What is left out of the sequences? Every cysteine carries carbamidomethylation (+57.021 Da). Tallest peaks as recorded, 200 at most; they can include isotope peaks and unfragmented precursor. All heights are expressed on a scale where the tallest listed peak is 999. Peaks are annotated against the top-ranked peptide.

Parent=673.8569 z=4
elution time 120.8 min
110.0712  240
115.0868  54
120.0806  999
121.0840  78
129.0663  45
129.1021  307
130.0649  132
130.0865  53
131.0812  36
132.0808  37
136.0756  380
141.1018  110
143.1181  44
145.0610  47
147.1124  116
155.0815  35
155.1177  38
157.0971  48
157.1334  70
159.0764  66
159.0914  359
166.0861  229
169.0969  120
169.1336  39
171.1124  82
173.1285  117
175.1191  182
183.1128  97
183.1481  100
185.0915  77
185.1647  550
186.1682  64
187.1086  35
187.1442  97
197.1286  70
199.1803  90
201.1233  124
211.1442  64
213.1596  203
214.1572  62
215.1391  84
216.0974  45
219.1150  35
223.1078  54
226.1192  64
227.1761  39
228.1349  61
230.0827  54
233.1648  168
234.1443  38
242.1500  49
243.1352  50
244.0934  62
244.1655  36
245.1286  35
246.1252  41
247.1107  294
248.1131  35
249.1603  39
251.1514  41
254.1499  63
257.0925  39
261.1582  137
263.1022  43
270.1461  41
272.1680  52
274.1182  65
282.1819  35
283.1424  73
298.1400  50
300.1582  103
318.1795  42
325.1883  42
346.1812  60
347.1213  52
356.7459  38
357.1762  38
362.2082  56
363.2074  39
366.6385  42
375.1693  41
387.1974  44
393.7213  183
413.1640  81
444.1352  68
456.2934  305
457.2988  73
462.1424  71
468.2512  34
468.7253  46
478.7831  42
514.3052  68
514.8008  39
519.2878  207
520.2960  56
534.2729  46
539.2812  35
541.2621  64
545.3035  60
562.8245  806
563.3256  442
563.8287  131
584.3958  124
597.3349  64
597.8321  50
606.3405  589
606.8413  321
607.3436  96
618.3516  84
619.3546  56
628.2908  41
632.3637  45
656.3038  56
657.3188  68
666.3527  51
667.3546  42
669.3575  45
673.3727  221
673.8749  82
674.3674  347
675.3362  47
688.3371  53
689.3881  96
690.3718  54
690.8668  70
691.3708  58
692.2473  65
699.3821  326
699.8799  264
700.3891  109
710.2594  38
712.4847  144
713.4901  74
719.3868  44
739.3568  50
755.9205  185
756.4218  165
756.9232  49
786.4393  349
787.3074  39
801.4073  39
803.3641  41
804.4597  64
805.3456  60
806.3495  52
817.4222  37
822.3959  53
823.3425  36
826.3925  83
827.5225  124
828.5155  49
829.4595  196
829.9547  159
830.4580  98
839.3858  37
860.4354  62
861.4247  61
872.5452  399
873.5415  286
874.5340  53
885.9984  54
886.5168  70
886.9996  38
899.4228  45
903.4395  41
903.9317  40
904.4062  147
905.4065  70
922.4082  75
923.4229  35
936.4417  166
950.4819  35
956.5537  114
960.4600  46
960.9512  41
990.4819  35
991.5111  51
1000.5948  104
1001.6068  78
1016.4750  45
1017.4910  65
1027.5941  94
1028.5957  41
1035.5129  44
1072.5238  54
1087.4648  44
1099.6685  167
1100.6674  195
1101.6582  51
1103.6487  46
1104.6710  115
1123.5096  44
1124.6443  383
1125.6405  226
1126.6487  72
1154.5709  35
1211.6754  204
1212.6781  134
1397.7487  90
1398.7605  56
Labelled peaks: y1 (175.1191) | y4 (456.2934) | y6 (712.4847) | y6++ (356.7459) | y8 (956.5537) | y8++ (478.7831) | y9 (1027.5941) | y9++ (514.3052) | y10 (1124.6443) | y10++ (562.8245) | y11 (1211.6754) | y11++ (606.3405) | y12 (1397.7487) | y12++ (699.3821) | y13++ (755.9205) | y14++ (829.4595) | y15++ (885.9984) | y23+++ (860.4354) | b2 (213.1596) | b9 (922.4082) | y11-H2O++ (597.3349) | y12-H2O++ (690.3718) | y12-NH3++ (690.8668) | b3-H2O (282.1819) | b6-H2O (541.2621) | b8-H2O (803.3641) | b9-H2O (904.4062) | b10-H2O (1017.4910) | a2 (185.1647) | precursor-H2O++++ (669.3575) | internal PA-CO (141.1018) | internal SG (145.0610) | internal SP-CO (157.0971) | internal PA (169.0969) | internal PL-CO (183.1481) | internal SP (185.0915) | internal VS (187.1086) | internal TL-CO (187.1442) | internal TL-H2O (197.1286) | internal PL (211.1442) | internal TL (215.1391) | internal LF-CO (233.1648) | internal WS-CO (246.1252) | internal LF (261.1582) | internal DF (263.1022) | internal WS (274.1182) | internal PAE (298.1400) | internal SGSD (347.1213) | internal FTL (362.2082) | internal PAED (413.1640) | internal FLWS (534.2729) | imm F (120.0806) | imm W (159.0914) | imm F 13C (121.0840) | a2 13C (186.1682) | y4 13C (457.2988) | y10++ 13C (563.3256) | y10++ 13C2 (563.8287) | y11-H2O++ 13C (597.8321) | y11++ 13C (606.8413) | y11++ 13C2 (607.3436) | y12-NH3++ 13C (691.3708) | y12++ 13C (699.8799) | y6 13C (713.4901) | y13++ 13C (756.4218) | y13++ 13C2 (756.9232) | y14++ 13C (829.9547) | y14++ 13C2 (830.4580) | b9-H2O 13C (905.4065) | y9 13C (1028.5957) | y10 13C (1125.6405) | y10 13C2 (1126.6487) | y11 13C (1212.6781) | y12 13C (1398.7605)
Peptide call: LVSGSDDFTLFLWSPAEDKKPLAR, probability 99%
Modified residues: none | Formula: C124H190N30O37 | Monoisotopic mass: 2691.3908 Da | Share of listed intensity explained: 52% | Bond coverage: 13 of 23 | From protein: Notchless protein homolog 1 (Nle1, Q8VEJ4) | Protein positions: 344-367 | Neutral mass: 2691.398 Da

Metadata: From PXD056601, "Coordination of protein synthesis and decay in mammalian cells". Sample organism: Mus musculus. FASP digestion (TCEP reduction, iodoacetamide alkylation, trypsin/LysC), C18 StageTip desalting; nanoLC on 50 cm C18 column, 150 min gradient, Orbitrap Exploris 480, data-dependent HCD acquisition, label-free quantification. Proteins were cut into peptides with trypsin. Instrument and fragmentation method: Orbitrap Exploris 480, HCD.